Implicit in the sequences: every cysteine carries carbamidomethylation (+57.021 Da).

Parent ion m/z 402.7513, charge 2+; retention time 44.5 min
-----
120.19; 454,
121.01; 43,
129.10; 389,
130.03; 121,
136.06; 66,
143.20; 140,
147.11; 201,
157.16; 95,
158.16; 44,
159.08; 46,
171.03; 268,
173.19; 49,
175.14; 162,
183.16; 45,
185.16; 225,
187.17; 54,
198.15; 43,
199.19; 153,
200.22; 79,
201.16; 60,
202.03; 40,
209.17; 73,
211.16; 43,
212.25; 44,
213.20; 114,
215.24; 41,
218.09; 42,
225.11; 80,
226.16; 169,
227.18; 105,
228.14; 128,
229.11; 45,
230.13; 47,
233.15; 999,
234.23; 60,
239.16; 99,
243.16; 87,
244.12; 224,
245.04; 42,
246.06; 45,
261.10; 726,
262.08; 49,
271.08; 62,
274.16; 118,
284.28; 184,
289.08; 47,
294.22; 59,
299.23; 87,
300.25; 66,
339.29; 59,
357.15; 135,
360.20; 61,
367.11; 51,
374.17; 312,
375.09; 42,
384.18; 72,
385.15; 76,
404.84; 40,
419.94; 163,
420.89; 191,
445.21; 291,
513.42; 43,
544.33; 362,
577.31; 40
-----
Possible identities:
* GILFLNK	uncertain
Interpreted peaks:
147.11 y1+
261.10 y2+
374.17 y3+
171.03 b2+
284.28 b3+
544.33 b5+
129.10 y1-H2O+
243.16 y2-H2O+
244.12 y2-NH3+
357.15 y3-NH3+
120.19 F immonium
375.09 y3+ iso1

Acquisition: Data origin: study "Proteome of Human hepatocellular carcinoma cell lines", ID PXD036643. Sampled organism(s): Homo sapiens. Proteomic profiling of nine commonly used hepatocellular carcinoma cell lines, with each cell line's digest fractionated by high-pH reversed-phase chromatography into six fractions and analysed by data-dependent LC-MS/MS. The aim is a proteome overview of the cell lines and a spectral library for DIA quantification. The runs here are the six fractions of one replicate of the HCCLM3 cell line. Proteins were proteolysed with trypsin. Setup: Q Exactive HF, HCD. Expect fragment mass errors of up to 0.5 m/z.